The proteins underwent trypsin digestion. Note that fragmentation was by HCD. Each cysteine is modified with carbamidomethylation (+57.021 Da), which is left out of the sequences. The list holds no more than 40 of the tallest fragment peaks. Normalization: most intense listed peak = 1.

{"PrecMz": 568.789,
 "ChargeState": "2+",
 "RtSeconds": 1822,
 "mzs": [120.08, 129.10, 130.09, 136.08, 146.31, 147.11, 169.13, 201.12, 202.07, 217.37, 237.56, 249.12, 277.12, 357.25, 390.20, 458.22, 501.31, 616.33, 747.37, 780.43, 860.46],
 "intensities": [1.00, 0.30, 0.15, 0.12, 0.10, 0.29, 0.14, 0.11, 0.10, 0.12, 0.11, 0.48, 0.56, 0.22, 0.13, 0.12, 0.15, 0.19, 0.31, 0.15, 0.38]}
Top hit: FEIMDGSPIK
Match confidence: 99%
PTMs: none; Calculated mass: 1135.5583 Da; Cleavages seen: 6 of 9; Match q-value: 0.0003
Annotation: {"120.08": "imm. F", "129.10": "y1-18", "130.09": "y1-17", "147.11": "y1", "249.12": "a2", "277.12": "b2", "357.25": "y3", "390.20": "b3", "501.31": "y5", "616.33": "y6", "747.37": "y7", "860.46": "y8"}